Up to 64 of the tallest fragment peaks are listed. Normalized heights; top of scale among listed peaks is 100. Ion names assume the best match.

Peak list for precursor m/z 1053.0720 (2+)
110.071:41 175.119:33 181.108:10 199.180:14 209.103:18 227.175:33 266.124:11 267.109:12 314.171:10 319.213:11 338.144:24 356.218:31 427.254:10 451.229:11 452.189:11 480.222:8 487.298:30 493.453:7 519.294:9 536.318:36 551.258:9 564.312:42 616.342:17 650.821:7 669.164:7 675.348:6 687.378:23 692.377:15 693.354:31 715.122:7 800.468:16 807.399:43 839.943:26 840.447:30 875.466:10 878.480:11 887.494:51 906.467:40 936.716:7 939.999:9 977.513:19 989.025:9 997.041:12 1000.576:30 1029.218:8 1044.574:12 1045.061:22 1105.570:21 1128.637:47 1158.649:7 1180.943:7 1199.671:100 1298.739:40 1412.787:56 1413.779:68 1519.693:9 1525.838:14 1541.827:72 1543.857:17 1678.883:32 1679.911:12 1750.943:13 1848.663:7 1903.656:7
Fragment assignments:
- y1, 175.119
- y4, 487.298
- y5, 616.342
- y6, 687.378
- y7, 800.468
- y8, 887.494
- y9, 1000.576
- y10, 1128.637
- y11, 1199.671
- y12, 1298.739
- y13, 1412.787
- y14, 1541.827
- y15, 1678.883
- y15++, 839.943
- y16++, 875.466
- b2, 227.175
- b3, 356.218
- b4, 427.254
- b5, 564.312
- b6, 693.354
- b7, 807.399
- b8, 906.467
- b9, 977.513
- b10, 1105.570
- b6-H2O, 675.348
- a2, 199.180
- a5, 536.318
- internal AH-CO, 181.108
- internal AH, 209.103
- internal HQ[+0.9840], 267.109
- internal LEA, 314.171
- internal EAH, 338.144
- internal LEAH, 451.229
- internal AHQ[+0.9840]N, 452.189
- internal HQ[+0.9840]NV, 480.222
- Imm-H, 110.071
- y15++ isotope, 840.447
- y13 isotope, 1413.779
Leading candidate: ILEAHQ[+0.9840]NVAQLSLAEAQLR [low, 55%] / ILEAHQN[+0.9840]VAQLSLAEAQLR [low, 40%]
Localization is not certain.
Neutral mass: 2104.129 Da

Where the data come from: The analysed material came from Homo sapiens. Conditions of this sample: clinical group: histologically normal; time: adult; material: platelets; extract: SDS-PAGE gel protein fractionation; method: gel fractionation, LTQ Orbitrap Elite; fraction: 09. The enzyme used for digestion was trypsin. How were the ions fragmented? By HCD.